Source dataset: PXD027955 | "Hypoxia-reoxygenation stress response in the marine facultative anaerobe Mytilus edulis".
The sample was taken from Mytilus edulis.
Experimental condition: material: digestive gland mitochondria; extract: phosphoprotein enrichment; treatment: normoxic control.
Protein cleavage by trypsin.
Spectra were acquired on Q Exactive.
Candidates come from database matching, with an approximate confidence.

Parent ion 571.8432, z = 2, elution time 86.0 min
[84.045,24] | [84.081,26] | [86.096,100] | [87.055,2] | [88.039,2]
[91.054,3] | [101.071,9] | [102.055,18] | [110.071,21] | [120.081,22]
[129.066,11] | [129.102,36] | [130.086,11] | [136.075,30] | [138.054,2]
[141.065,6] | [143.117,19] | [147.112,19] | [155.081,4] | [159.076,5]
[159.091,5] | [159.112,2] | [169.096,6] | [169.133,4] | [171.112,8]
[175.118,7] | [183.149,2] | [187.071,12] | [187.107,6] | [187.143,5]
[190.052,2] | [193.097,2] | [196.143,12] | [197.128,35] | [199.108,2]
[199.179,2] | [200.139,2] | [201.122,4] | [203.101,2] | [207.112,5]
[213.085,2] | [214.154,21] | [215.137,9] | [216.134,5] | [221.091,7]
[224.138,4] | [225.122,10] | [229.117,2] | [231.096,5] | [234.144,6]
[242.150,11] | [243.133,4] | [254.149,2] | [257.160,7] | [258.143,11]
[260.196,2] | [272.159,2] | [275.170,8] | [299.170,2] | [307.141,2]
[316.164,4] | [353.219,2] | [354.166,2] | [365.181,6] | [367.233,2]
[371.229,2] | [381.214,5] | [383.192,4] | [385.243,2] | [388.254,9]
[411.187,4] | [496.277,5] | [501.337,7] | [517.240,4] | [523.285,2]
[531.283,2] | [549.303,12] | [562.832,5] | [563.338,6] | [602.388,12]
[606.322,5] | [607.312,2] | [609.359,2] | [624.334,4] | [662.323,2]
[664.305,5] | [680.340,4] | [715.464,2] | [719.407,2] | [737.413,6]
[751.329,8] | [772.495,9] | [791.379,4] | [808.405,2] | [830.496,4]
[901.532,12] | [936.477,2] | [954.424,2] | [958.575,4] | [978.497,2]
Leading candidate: QIEGLTLLQK
Confidence: 99%
Modified residues: none
Calculated mass: 1141.6707 Da
Precursor error: +1.0 ppm
Share of listed intensity explained: 51%
From protein: Lon protease homolog 2, peroxisomal (MEDL_45460, A0A8S3TQY6)
Position in protein: 220-229
Peaks accounted for: E-18 immonium 84.045, K-17 immonium 84.081, L/I immonium 86.096, a1 101.071, E immonium 102.055, y1-18 129.102, y1-17 130.086, y1 147.112, a2 214.154, b2-18 224.138, b2-17 225.122, b2 242.150, int(GLT-18) 254.149, y2-18 257.160, y2-17 258.143, int(GLT) 272.159, y2 275.170, b3-17 354.166, y3-17 371.229, int(GLTL) 385.243, y3 388.254, b4-17 411.187, y4 501.337, b5-18 523.285, precursor-18^2+ 562.832, precursor-18^2+ iso1 563.338, y5 602.388, b6-18 624.334, y6 715.464, b7-18 737.413, y7 772.495, y8 901.532